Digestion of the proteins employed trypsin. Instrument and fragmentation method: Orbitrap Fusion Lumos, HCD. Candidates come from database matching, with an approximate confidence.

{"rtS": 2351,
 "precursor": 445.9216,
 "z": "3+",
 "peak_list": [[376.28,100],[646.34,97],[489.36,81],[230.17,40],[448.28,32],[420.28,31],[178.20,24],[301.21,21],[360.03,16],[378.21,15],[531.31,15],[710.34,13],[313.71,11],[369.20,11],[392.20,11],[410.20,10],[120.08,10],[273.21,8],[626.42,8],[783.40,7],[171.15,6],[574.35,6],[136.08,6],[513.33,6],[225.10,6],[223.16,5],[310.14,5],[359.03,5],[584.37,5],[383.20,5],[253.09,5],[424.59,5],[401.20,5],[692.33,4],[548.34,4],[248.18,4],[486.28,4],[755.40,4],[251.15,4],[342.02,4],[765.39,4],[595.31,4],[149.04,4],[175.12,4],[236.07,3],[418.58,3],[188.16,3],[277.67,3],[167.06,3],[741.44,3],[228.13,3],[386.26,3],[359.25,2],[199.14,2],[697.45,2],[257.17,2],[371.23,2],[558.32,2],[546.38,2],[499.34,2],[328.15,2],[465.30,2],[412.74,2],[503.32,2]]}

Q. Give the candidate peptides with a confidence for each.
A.
- [+229.1629]-AFM[+15.9949]DHLK[+229.1629]: 99%

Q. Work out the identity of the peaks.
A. 120.08 immonium F | 223.16 int(HL-CO) | 225.10 int(DH-CO) | 230.17 tag ion | 251.15 int(HL) | 253.09 int(DH) | 273.21 a1 | 301.21 b1 | 313.71 y3(2+) | 359.25 y1-NH3 | 371.23 y4(2+) | 376.28 y1 | 420.28 a2 | 424.59 precursor-CH4SO(3+) | 448.28 b2 | 489.36 y2 | 531.31 b3-CH4SO | 595.31 b3 | 626.42 y3 | 646.34 b4-CH4SO | 692.33 b4-H2O | 710.34 b4 | 741.44 y4 | 783.40 b5-CH4SO

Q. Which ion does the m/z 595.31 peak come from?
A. The peak at m/z 595.31 is b3: the first 3 residues (AFM), charge 1+.

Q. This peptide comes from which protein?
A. SRC kinase signaling inhibitor 1 (Srcin1, Q9QWI6), residues 116 to 122; number of other genes with the same peptide: 1.

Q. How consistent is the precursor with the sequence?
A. Taking 445.9214 as the calculated m/z, the error equals +0.5 ppm.

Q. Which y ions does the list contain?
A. y1, y2, y3 and y4.